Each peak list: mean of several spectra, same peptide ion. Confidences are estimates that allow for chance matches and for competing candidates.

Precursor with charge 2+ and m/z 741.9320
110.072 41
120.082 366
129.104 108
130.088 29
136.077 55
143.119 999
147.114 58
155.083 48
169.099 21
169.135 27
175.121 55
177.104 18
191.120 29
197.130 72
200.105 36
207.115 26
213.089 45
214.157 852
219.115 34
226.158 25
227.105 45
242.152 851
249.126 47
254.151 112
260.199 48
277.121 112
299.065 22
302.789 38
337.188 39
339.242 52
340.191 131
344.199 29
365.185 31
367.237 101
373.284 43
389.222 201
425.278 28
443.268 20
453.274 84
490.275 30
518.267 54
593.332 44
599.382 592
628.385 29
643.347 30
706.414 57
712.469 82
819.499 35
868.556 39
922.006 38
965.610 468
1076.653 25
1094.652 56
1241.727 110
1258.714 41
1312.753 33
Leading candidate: (+57.02)-LAFEPGVIPELLK 99%
Modifications: carbamidomethylation on the N-terminus | Explained intensity: 86% | Bonds covered: 10 of 12 | Protein: Histidine biosynthesis bifunctional protein HisB (hisB, P06987) | Order not shown by the fragments: G6-V7, P9-E10
Peak annotations: 147.11 is y1; 260.20 is y2; 373.28 is y3; 599.38 is y5; 712.47 is y6; 868.56 is y8; 965.61 is y9; 1094.65 is y10; 1241.73 is y11; 1312.75 is y12; 242.15 is b2; 389.22 is b3; 518.27 is b4; 129.10 is y1-H2O; 130.09 is y1-NH3; 1076.65 is y10-H2O; 143.12 is a1; 214.16 is a2; 490.28 is a4; 155.08 is int. PG; 191.12 is int. AF-CO; 219.12 is int. AF; 227.11 is int. EP; 249.13 is int. FE-CO; 254.15 is int. PGV; 277.12 is int. FE; 340.19 is int. IPE; 367.24 is int. PGVI; 453.27 is int. IPEL; 593.33 is int. PGVIPE; 120.08 is imm. F

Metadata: Species sampled: Escherichia coli. Precursor fragmentation: HCD.